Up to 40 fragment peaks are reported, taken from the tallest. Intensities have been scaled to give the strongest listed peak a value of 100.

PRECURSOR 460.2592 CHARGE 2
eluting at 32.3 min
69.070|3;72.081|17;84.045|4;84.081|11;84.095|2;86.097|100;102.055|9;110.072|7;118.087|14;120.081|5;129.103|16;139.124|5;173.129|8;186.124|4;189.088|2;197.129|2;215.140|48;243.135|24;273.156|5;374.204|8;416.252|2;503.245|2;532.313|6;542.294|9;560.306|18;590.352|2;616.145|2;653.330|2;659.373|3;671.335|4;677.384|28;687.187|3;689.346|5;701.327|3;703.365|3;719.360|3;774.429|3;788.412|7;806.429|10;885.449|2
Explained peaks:
y_1 +V 118.087
y_6 590.352
y_7 +S 677.384
y_8 +E 806.429
b_2 +IE 243.135
b_7 703.365
y_7-H2O 659.373
y_8-H2O 788.412
a_2 215.140
internal GK 186.124
internal TS 189.088
internal SGK 273.156
internal SGKT 374.204
internal KTSV 416.252
Imm-V 72.081
Imm-E-H2O 84.045
Imm-K-NH3 84.081
Imm-L/I 86.097
Imm-E 102.055
Call: IESGKTSVV
Confidence in the match: firm, 99%
Modified residues: none; Calculated monoisotopic mass: 918.5022 Da; Error: +1.8 ppm; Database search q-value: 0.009; Protein's organism: Homo sapiens; Precursor neutral mass: 918.504 Da

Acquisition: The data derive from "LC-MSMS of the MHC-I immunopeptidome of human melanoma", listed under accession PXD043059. The sample originates from Homo sapiens. Experimental condition: extract: MHC class I immunoprecipitated peptides. No protease was used to prepare these peptides. Measurements were performed with orbitrap as the instrument.